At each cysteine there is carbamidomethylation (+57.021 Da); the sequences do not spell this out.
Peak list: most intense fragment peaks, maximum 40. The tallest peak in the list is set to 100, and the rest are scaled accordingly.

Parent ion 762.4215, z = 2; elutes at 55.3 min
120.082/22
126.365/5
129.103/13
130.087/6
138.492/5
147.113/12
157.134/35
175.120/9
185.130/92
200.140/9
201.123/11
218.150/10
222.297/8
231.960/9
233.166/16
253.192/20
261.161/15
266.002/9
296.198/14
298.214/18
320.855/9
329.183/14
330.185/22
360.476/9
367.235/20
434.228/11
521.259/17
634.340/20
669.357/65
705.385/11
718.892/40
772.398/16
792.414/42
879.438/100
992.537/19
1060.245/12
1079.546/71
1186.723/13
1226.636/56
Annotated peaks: y1 (147.113); y2 (218.150); y4 (434.228); y5 (521.259); y6 (634.340); y7 (705.385); y8 (792.414); y9 (879.438); y10 (992.537); y11 (1079.546); y12 (1226.636); b2 (185.130); b3 (298.214); y1-H2O (129.103); y1-NH3 (130.087); y2-H2O (200.140); y2-NH3 (201.123); y3-H2O (329.183); a2 (157.134); internal IF-CO (233.166); internal IF (261.161); Imm-F (120.082)
Candidates:
  IAIFSLSSALSSEAK (prob. 0.99)
PTMs: none | Formula: C68H114N16O23 | Monoisotopic mass: 1522.8243 Da | Share of listed intensity explained: 68% | Bond coverage: 12 of 14 | From protein: THO complex subunit 6 (THOC6, Q86W42) | Precursor neutral mass: 1522.828 Da

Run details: The sample under study is from Homo sapiens. The spectra were recorded with HCD fragmentation.